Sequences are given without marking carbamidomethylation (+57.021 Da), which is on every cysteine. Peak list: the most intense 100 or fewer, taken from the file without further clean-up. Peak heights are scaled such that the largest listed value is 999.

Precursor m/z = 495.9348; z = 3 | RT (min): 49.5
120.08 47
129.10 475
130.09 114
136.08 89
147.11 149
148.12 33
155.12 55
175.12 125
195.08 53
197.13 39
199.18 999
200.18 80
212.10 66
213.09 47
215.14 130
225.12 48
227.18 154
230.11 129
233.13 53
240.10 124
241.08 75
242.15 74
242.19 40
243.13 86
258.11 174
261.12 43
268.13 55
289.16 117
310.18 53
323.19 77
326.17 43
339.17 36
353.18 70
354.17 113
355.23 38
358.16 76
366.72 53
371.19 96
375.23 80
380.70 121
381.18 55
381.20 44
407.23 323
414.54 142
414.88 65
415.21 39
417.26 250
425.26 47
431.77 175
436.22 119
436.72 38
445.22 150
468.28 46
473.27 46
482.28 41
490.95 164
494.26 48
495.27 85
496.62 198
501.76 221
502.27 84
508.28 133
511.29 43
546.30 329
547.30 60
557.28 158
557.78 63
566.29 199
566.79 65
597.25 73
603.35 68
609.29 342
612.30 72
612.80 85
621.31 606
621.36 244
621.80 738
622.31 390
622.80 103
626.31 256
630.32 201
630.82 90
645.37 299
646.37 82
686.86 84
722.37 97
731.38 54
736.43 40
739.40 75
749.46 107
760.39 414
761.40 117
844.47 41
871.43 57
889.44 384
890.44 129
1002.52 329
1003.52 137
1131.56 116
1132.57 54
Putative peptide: LIQELEDVEKNR, 99%
Modifications: none; Molecular formula: C63H108N18O23; Mass error: -0.6 ppm; Matched intensity: 64%; Bond coverage: 11 of 11; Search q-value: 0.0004; Source protein: Beclin-1 (BECN1, Q14457); Protein positions: 194-205; Species: Homo sapiens; Measured neutral mass: 1484.783 Da
Annotated peaks: y1 = 175.12, a2 = 199.18, a2 iso1 = 200.18, internal EL-CO = 215.14, internal EL-H2O = 225.12, b2 = 227.18, internal QE-CO = 230.11, internal QE-H2O = 240.10, internal IQ = 242.15, internal EL = 243.13, internal QE = 258.11, y2 = 289.16, y5++ = 323.19, internal IQE-H2O = 353.18, b3 = 355.23, internal LED = 358.16, internal IQE = 371.19, y6++ = 380.70, y6++ iso1 = 381.20, y3 = 417.26, y7-H2O++ = 436.22, y7-H2O++ iso1 = 436.72, y7++ = 445.22, y8++ = 501.76, y8++ iso1 = 502.27, y4 = 546.30, y4 iso1 = 547.30, y9-H2O++ = 557.28, y9-H2O++ iso1 = 557.78, y9++ = 566.29, y9++ iso1 = 566.79, y10-H2O++ = 621.31, y10-NH3++ = 621.80, y10-NH3++ iso1 = 622.31, y10-NH3++ iso2 = 622.80, y10++ = 630.32, y10++ iso1 = 630.82, y5 = 645.37, y5 iso1 = 646.37, y11++ = 686.86, y6 = 760.39, y6 iso1 = 761.40, y7-H2O = 871.43, y7 = 889.44, y7 iso1 = 890.44, y8 = 1002.52, y8 iso1 = 1003.52, y9 = 1131.56, y9 iso1 = 1132.57

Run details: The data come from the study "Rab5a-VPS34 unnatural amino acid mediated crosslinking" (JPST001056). The specimen is from Homo sapiens. Conditions of this sample: material: SDS-PAGE gel band of crosslinked product (~126 kDa); treatment: crosslinking with Rab5a(Q79L)-GTP carrying BrCO6K at position 84; crosslinking partner: VPS34 complex II. Peptides were generated by digestion with trypsin. Measured on Orbitrap Fusion Lumos.